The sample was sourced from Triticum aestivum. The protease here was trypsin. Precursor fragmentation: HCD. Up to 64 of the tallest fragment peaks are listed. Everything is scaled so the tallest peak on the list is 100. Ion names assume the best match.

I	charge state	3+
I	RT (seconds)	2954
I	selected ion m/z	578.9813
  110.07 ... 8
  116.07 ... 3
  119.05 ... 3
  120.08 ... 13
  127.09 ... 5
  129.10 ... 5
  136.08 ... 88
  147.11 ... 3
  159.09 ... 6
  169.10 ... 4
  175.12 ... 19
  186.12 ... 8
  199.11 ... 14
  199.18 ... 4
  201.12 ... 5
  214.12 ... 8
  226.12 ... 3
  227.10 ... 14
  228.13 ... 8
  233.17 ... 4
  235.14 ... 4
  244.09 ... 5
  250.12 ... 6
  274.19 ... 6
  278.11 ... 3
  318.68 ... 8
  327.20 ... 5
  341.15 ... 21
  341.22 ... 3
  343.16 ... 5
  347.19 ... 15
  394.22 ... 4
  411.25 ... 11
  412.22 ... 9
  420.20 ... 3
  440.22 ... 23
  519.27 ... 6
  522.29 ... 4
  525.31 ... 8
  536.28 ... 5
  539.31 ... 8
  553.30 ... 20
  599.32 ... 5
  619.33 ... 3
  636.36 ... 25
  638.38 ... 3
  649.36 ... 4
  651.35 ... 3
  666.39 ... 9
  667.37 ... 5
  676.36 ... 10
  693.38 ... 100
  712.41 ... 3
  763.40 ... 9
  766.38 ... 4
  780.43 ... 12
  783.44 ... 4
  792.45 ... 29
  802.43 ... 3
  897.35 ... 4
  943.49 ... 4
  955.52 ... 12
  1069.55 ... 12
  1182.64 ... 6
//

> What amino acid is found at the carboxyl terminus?
R (arginine).

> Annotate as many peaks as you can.
693.38 → y6+
136.08 → immonium Y
792.45 → y7+
636.36 → y5+
440.22 → b4+
341.15 → b3+
553.30 → b5+
175.12 → y1+
347.19 → y6++
199.11 → a2+
227.10 → b2+
780.43 → b7+
1069.55 → y9+
955.52 → y8+
411.25 → y3+
676.36 → y6-NH3+
666.39 → b6+
412.22 → a4+
763.40 → b7-NH3+
525.31 → a5+
318.68 → y5++
228.13 → internal-LN
539.31 → y4+
110.07 → immonium H
186.12 → internal-NV-CO
214.12 → internal-NV
274.19 → y2+
1182.64 → y10+
250.12 → internal-NY-CO
536.28 → b5-NH3+
327.20 → internal-NVL
244.09 → internal-EN
343.16 → internal-ENV
394.22 → y3-NH3+
649.36 → b6-NH3+
943.49 → b8+
341.22 → internal-LLN
420.20 → internal-GPQH
619.33 → y5-NH3+
278.11 → internal-NY
226.12 → internal-PQ

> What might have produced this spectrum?
PENVLLNYVGPQHVR
Match probability: 0.99
Next best: none in contention